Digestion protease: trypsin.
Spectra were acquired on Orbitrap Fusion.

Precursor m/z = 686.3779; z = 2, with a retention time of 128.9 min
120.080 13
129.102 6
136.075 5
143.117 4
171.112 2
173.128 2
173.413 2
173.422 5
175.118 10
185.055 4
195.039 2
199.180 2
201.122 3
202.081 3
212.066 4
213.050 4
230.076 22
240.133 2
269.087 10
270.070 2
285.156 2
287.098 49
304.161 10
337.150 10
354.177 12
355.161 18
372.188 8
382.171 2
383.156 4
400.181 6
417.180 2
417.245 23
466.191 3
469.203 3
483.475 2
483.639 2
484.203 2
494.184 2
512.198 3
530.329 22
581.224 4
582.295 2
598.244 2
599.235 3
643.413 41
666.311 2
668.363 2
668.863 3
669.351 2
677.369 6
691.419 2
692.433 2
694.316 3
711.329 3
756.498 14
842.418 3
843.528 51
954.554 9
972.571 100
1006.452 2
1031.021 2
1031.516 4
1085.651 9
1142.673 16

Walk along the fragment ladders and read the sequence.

The precursor sits at m/z 686.3779 with charge 2+, so the neutral mass is 1370.741 Da.

y ladder, starting at 19.018 for water plus a proton, read from the C-terminus:
y1 175.118: +156.100 = R
y2 304.161: +129.043 = E
y3 417.245: +113.084 = L/I
y4 530.329: +113.084 = L/I
y5 643.413: +113.084 = L/I
y6 756.498: +113.085 = L/I
y7 843.528: +87.030 = S
y8 972.571: +129.043 = E
y9 1085.651: +113.080 = L/I
y10 1142.673: +57.022 = G
Delta (MH+ - last y): 229.08 = tentatively D + N, order unknown

Start at 1.007 (a proton) and follow the b series from the N-terminus:
b2 230.076: +229.069 = tentatively D + N, order unknown
b3 287.098: +57.022 = G
b4 400.181: +113.083 = L/I
b? 842.418: +442.237 = an unresolved gap

That gives <gap 229.069>GLESLLLLER; these steps do not settle the rest. Any L could be I.

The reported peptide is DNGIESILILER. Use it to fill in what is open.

229.069 = DN (calculated 229.070)
The peptide's calculated mass is 1370.741 Da.

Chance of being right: 0.99
What each peak is: y1 175.118, y2 304.161, y3 417.245, y4 530.329, y5 643.413, y6 756.498, y7 843.528, y8 972.571, y9 1085.651, y10 1142.673, b2 230.076, b3 287.098, b4 400.181, b8 842.418, y8-H2O 954.554, b2-H2O 212.066, b2-NH3 213.050, b3-H2O 269.087, b3-NH3 270.070, b4-H2O 382.171, b4-NH3 383.156, b5-NH3 512.198, b6-H2O 598.244, b6-NH3 599.235, b7-H2O 711.329, a2 202.081, a4 372.188, prec-H2O²⁺ 677.369, internal GI-CO 143.117, internal GI 171.112, internal SI-CO 173.128, internal SI 201.122, internal NGI 285.156